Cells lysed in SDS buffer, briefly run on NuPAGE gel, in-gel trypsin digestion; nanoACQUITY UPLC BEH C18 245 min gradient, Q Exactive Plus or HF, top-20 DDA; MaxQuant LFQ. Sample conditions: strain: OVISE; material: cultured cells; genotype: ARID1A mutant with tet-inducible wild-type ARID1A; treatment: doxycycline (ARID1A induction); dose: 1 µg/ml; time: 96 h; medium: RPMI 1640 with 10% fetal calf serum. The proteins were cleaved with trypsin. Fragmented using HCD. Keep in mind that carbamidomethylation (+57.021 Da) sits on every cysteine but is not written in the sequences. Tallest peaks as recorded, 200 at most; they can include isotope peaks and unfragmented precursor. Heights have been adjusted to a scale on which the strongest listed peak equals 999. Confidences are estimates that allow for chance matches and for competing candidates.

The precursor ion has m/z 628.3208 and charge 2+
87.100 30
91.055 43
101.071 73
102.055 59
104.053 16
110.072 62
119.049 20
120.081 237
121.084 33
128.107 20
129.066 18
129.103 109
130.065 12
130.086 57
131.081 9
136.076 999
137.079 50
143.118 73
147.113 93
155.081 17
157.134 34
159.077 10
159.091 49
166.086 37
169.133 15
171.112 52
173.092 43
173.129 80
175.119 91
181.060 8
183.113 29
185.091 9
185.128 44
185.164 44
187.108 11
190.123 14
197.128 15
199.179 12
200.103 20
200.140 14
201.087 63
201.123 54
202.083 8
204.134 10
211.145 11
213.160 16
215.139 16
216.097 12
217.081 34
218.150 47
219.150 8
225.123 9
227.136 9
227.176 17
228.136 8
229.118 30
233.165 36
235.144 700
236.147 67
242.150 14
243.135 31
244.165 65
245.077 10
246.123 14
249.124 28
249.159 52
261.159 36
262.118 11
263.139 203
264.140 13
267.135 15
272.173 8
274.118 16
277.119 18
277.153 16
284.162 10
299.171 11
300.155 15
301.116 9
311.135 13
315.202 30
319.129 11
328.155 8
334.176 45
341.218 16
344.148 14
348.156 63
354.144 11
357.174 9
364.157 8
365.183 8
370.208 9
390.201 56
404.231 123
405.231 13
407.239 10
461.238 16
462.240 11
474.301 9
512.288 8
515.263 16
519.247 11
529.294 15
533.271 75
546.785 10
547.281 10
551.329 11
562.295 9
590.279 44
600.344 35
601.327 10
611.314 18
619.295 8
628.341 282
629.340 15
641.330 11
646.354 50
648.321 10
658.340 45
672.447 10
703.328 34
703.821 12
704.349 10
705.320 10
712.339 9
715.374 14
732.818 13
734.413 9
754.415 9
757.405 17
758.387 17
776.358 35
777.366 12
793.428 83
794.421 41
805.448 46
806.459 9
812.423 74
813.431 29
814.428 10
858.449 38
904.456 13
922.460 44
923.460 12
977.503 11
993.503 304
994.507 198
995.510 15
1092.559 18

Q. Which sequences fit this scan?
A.
- YVAEFLEWAK (confidence 99%)

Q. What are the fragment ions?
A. 136.08: immonium Y; 235.14: a2; 993.50: y8; 120.08: immonium F; 263.14: b2; 994.51: y8 13C; 404.23: y3; 129.10: y1-H2O; 147.11: y1; 793.43: y6; 533.27: y4; 143.12: int(VA-CO); 236.15: a2 13C; 348.16: int(AEF); 201.09: int(AE); 102.06: immonium E; 130.09: y1-NH3; 390.20: int(EFL); 201.12: y2-NH3; 171.11: int(VA); 137.08: immonium Y 13C; 646.35: y5; 159.09: immonium W; 218.15: y2; 334.18: b3; 922.46: y7; 173.09: int(AE-CO); 261.16: int(FL); 233.17: int(FL-CO); 121.08: immonium F 13C; 243.14: int(LE); 249.12: int(EF-CO); 277.12: int(EF); 1092.56: y9; 215.14: int(LE-CO); 461.24: int(AEFL); 515.26: y4-H2O; 300.16: int(VAE); 995.51: y8 13C2; 200.14: y2-H2O; 405.23: y3 13C; 264.14: b2 13C; 904.46: y7-H2O; 923.46: y7 13C; 519.25: int(EFLE); 546.79: y9²⁺; 547.28: y9²⁺ 13C; 225.12: int(LE-H2O)

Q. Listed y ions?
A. y1, y2, y3, y4, y5, y6, y7, y8 and y9.